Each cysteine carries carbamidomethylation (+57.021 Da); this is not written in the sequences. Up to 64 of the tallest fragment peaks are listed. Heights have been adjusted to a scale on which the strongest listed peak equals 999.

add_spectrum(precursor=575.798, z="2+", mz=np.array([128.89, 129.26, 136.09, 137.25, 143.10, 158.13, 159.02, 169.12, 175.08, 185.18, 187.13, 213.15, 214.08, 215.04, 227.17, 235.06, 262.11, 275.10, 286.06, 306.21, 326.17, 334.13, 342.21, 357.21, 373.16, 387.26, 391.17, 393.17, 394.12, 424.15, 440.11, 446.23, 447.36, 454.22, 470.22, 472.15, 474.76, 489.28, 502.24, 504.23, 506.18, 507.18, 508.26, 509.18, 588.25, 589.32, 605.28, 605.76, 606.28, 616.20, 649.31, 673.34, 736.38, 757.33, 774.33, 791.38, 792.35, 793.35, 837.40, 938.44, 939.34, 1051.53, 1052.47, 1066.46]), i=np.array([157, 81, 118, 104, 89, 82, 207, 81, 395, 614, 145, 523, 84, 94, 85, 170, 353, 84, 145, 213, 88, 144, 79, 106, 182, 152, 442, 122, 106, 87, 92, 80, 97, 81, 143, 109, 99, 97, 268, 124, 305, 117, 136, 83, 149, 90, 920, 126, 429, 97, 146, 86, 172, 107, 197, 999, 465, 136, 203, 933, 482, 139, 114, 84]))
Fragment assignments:
* 175.08 = y1 +R
* 262.11 = y2 +S
* 391.17 = y3 +E
* 506.18 = y4 +D
* 605.28 = y5 +V
* 791.38 = y6 +W
* 938.44 = y7 +F
* 1051.53 = y8 +L
* 213.15 = b2 +VL
* 373.16 = y3-H2O
* 588.25 = y5-NH3
* 774.33 = y6-NH3
* 342.21 = b3-H2O
* 185.18 = a2
* 159.02 = imm. W
* 507.18 = y4 iso1
* 792.35 = y6 iso1
* 939.34 = y7 iso1
* 1052.47 = y8 iso1
Possible sequences:
#1 VLFWVDESR [firm]
PTMs: none | Theoretical neutral mass: 1149.5819 Da | Backbone bonds with an ion: 8 of 8 | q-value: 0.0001 | Protein match: Heat shock protein 70 (Tery_0893, Q117N0) | Protein's organism: Trichodesmium erythraeum | Precursor neutral mass: 1149.581 Da

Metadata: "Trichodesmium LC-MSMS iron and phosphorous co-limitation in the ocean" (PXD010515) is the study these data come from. Sample organism: Trichodesmium erythraeum IMS101. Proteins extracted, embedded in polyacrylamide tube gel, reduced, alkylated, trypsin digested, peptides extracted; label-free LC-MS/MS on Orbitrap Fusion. Sample conditions: strain: IMS101. The peptides result from digestion with trypsin. Measurements were performed with Orbitrap Fusion as the instrument. Fragment m/z values are accurate only to about 0.5.